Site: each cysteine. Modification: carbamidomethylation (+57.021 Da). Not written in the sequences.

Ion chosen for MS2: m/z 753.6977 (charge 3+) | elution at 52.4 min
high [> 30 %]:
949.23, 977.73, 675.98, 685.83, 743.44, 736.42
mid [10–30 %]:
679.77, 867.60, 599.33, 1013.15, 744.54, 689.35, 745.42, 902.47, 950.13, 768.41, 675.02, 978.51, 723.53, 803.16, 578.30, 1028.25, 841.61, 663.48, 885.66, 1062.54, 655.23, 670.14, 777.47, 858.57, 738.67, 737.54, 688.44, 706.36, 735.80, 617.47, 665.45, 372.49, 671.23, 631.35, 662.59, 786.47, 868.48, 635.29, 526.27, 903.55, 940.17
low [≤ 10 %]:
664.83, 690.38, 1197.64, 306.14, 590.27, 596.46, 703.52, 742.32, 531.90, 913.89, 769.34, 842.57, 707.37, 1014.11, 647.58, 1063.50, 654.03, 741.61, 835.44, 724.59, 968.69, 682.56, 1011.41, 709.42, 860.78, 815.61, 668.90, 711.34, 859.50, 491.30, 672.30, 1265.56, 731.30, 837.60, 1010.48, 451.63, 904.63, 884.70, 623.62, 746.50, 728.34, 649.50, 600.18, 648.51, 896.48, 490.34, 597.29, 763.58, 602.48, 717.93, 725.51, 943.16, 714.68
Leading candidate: SFKYEIKEGDCPVQSGKTW
Confidence in the match: confident, 99%
Theoretical neutral mass: 2258.0678 Da
Precursor mass error: +1.5 ppm
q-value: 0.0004
Protein's organism: Homo sapiens
Precursor neutral mass: 2258.071 Da
Residues the ladder does not order: S1-F2, E8-D10, P12-V13, G16-K17
Assignments: 306.14 = y2; 491.30 = y4; 526.27 = b4; 531.90 = y9²⁺; 578.30 = y5; 599.33 = b10²⁺; 655.23 = b5; 675.98 = y17³⁺; 682.56 = y12²⁺; 685.83 = b18³⁺; 688.44 = y6-H2O; 689.35 = y6-NH3; 690.38 = y6-NH3+i; 706.36 = y6; 768.41 = b6; 769.34 = b6+i; 777.47 = b13²⁺; 803.16 = y14²⁺; 841.61 = b14²⁺; 867.60 = y15²⁺; 896.48 = b7; 902.47 = y8; 903.55 = y8+i; 949.23 = y16²⁺; 977.73 = b17²⁺; 1013.15 = y17²⁺; 1028.25 = b18²⁺; 1062.54 = y9; 1063.50 = y9+i; 1197.64 = b10

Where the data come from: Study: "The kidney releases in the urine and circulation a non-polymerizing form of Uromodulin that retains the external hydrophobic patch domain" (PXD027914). Sample: Homo sapiens. Experimental condition: method: Orbitrap Fusion Lumos, chymotrypsin digest, CID. The digesting enzyme was chymotrypsin. The method of fragmentation was CID. Fragment m/z values are accurate only to about 0.5.